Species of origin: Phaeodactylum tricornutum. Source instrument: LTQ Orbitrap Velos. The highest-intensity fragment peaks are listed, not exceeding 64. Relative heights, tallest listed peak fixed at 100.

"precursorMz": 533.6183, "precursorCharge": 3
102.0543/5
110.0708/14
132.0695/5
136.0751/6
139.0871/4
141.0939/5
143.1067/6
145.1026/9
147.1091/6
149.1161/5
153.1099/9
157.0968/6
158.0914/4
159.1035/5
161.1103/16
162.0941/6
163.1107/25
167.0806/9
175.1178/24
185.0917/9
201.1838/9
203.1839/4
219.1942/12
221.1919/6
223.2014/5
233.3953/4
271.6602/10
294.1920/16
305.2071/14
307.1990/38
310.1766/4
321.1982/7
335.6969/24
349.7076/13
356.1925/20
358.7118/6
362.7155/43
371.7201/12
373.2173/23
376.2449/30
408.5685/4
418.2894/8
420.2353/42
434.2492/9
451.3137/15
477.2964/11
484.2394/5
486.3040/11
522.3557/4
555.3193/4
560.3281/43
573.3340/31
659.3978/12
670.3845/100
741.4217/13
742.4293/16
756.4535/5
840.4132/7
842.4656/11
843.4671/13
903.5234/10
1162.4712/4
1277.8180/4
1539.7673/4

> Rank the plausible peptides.
[+304.2054]-ATT[+79.9663]VTAPSLPTR [fairly high, 95%]

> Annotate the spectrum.
PS-CO internal (157.0968), y1-NH3+ (158.0914), PS-H2O internal (167.0806), y1+ (175.1178), PS internal (185.0917), cleaved tag (305.2071), y6++ (335.6969), y3-NH3+ (356.1925), y3+ (373.2173), b1+ (376.2449), b2+ (477.2964), y4+ (486.3040), y5-H2O+ (555.3193), b3-H3PO4+ (560.3281), y5+ (573.3340), b4-H3PO4+ (659.3978), y6+ (670.3845), y7+ (741.4217), b5-H2O+ (840.4132), y8+ (842.4656)